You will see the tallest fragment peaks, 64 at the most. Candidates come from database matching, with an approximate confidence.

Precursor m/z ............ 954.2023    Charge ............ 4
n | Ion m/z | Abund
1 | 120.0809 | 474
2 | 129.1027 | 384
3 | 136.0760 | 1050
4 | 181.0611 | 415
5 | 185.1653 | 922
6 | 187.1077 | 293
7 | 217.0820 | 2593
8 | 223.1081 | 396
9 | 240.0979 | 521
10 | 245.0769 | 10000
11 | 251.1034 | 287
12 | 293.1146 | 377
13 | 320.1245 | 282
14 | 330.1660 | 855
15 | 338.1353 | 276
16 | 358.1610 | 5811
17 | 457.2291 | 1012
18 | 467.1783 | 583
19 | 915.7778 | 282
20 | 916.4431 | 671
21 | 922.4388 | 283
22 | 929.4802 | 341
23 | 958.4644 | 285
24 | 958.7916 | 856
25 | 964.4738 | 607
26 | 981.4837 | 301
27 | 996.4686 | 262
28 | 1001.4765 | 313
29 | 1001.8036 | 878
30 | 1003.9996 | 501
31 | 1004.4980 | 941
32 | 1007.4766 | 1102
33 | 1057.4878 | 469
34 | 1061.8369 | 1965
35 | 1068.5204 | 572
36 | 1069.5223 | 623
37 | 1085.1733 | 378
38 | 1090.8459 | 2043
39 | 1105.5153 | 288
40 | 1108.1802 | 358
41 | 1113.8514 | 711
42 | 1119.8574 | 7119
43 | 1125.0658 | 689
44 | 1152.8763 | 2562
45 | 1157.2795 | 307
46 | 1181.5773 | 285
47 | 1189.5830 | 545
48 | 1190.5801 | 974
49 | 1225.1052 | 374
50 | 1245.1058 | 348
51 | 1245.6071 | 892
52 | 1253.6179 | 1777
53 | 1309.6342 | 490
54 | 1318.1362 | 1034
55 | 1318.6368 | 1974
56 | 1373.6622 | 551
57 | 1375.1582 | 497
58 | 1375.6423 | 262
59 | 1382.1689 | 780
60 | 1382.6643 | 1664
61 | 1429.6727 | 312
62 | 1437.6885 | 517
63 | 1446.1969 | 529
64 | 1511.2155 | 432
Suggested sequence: DELVSSYEQQEGAELETSAMMAWRRRELAEELG (high, 90%)
Formula: C160H253N45O59S2
Share of listed intensity explained: 79%
Protein: Pre-mRNA-processing factor 39 isoform X1 (LOC113504863, A0A7E5WSK8)
Residues: 866-898
Organism: Trichoplusia ni
Order taken from the database: D1-E2, S6-Y7, T17-G33
Ions assigned: imm(Y) at 136.0760, int(VS) at 187.1077, a2 at 217.0820, int(SY-CO) at 223.1081, b2 at 245.0769, int(SY) at 251.1034, int(YE) at 293.1146, int(SSY-H2O) at 320.1245, a3 at 330.1660, int(SSY) at 338.1353, b3 at 358.1610, b4 at 457.2291, int(SSYE) at 467.1783, y25 3+ at 964.4738, y17 2+ at 1003.9996, y17 2+ isotope at 1004.4980, y26 3+ at 1007.4766, y18 2+ at 1068.5204, y28 3+ at 1090.8459, y29 3+ at 1119.8574, y19 2+ at 1125.0658, y30 3+ at 1152.8763, y20 2+ at 1189.5830, y31 3+ at 1190.5801, y21 2+ at 1225.1052, y22-NH3 2+ at 1245.1058, y22-NH3 2+ isotope at 1245.6071, y22 2+ at 1253.6179, y23-NH3 2+ at 1309.6342, y23 2+ at 1318.1362, y23 2+ isotope at 1318.6368, y24-NH3 2+ at 1373.6622, y24 2+ at 1382.1689, y24 2+ isotope at 1382.6643, y25-NH3 2+ at 1437.6885, y25 2+ at 1446.1969

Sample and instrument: organism=Trichoplusia ni. The sample: strain: High Five cells; material: purified recombinant human UBR4/KCMF1/CALM1 complex with copurified insect proteins; extract: HisTrap affinity and size-exclusion purification. The proteins had been digested by Asp-N. The measurements used Orbitrap Exploris 480 as the mass spectrometer and HCD for fragmentation.